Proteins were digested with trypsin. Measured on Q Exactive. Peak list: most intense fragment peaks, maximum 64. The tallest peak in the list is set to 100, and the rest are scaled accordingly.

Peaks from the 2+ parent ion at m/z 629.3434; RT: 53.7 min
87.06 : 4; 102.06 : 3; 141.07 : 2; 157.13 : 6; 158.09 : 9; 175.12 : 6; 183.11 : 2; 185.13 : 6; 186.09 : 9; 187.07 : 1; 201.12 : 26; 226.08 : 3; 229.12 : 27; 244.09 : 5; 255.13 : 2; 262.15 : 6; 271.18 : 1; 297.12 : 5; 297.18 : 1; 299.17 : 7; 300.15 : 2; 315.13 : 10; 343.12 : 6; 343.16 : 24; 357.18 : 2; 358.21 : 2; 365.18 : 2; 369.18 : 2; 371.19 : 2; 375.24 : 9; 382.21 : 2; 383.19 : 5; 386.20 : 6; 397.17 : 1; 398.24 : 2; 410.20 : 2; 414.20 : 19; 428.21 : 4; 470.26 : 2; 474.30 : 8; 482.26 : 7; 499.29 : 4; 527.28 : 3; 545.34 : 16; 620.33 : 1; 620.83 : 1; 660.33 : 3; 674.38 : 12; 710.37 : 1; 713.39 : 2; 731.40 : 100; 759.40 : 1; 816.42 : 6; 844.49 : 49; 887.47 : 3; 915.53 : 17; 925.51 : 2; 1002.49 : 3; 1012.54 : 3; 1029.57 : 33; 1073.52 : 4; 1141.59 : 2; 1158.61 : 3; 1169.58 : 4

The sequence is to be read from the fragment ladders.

From precursor m/z 629.3434 and charge 2+, the neutral mass comes to 1256.672 Da.

We read the y series from the C-terminus, starting from water plus a proton (19.018):
y1 175.12: +156.10 = R
y2 262.15: +87.03 = S
y3 375.24: +113.09 = L/I
y4 474.30: +99.06 = V
y5 545.34: +71.04 = A
y6 674.38: +129.04 = E
y7 731.40: +57.02 = G
y8 844.49: +113.09 = L/I
y9 915.53: +71.04 = A
y10 1029.57: +114.04 = N
y11 1158.61: +129.04 = E
Going from the last y ion to the whole peptide (MH+): 99.07 = V

The b series goes from the N-terminus, and its starting value is a proton (1.007):
b2 229.12: +228.11 = possibly D + L/I, or E + V, or M + P
b3 343.16: +114.04 = N
b4 414.20: +71.04 = A
b5 527.28: +113.08 = L/I

The assignment is VENALGEAVISR, and calculation gives its mass as 1256.672 Da. Telling L from I takes more than these masses.

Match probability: 99%
Fragment matches: y7+ at 731.40, y8+ at 844.49, y10+ at 1029.57, b2+ at 229.12, a2+ at 201.12, b3+ at 343.16, b4+ at 414.20, y9+ at 915.53, y5+ at 545.34, y6+ at 674.38, int(ENA) at 315.13, int(NA) at 186.09, y1-NH3+ at 158.09, y3+ at 375.24, y4+ at 474.30, int(NAL) at 299.17, y2+ at 262.15, int(AL-CO) at 157.13, int(AL) at 185.13, y1+ at 175.12, a4+ at 386.20, int(EN) at 244.09, int(ENA-H2O) at 297.12, immonium N at 87.06, int(ENAL) at 428.21, a5+ at 499.29, y11+ at 1158.61, b5+ at 527.28, y10-NH3+ at 1012.54, int(EN-H2O) at 226.08, immonium E at 102.06, y11-NH3+ at 1141.59, int(ALGE) at 371.19, int(LGE) at 300.15, int(GEAV) at 357.18, y3-NH3+ at 358.21, precursor-NH3++ at 620.83, b4-NH3+ at 397.17, precursor-H2O++ at 620.33, int(GE) at 187.07